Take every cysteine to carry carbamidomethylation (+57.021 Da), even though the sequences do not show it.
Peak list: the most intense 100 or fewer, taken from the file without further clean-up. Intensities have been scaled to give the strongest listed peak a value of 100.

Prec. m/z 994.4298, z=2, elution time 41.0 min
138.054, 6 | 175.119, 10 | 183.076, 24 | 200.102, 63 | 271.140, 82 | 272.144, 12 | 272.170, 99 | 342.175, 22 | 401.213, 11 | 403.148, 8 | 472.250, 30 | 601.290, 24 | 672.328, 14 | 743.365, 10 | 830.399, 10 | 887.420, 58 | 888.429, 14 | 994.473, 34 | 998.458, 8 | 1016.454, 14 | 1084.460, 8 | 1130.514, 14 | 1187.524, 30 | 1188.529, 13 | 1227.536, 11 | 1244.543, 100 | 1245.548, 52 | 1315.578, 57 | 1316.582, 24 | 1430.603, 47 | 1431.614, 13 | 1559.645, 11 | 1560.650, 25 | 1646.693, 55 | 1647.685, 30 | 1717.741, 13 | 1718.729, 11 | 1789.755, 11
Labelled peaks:
- y13, 1244.543
- y2, 272.170
- b3, 271.140
- b2, 200.102
- y9, 887.420
- y14, 1315.578
- y17, 1646.693
- y13 isotope, 1245.548
- y15, 1430.603
- y17 isotope, 1647.685
- y4, 472.250
- y12, 1187.524
- y14 isotope, 1316.582
- b2-17, 183.076
- y5, 601.290
- b4, 342.175
- y11, 1130.514
- y6, 672.328
- y9 isotope, 888.429
- y10, 1016.454
- y12 isotope, 1188.529
- y15 isotope, 1431.614
- y18, 1717.741
- b3 isotope, 272.144
- y16, 1559.645
- y13-17, 1227.536
- y3, 401.213
- y8, 830.399
- y7, 743.365
- y1, 175.119
- y10-18, 998.458
Best hit: AQAASEDAGGNEGSAAEAEPR (prob. 99%)
Chemical formula: C77H122N26O36; Monoisotopic mass: 1986.8515 Da; Mass error: -3.2 ppm; Taxon: Macaca mulatta; Precursor neutral mass: 1986.845 Da; Order taken from the database: A1-Q2

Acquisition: The study covers Macaca mulatta and Rattus norvegicus. Experimental condition: material: dorsolateral prefrontal cortex; time: 28.6 years of age; age group: aged; extract: heat-stable fraction, total lysate (unenriched). The peptides come from proteins digested with trypsin. Acquisition was done on Q Exactive.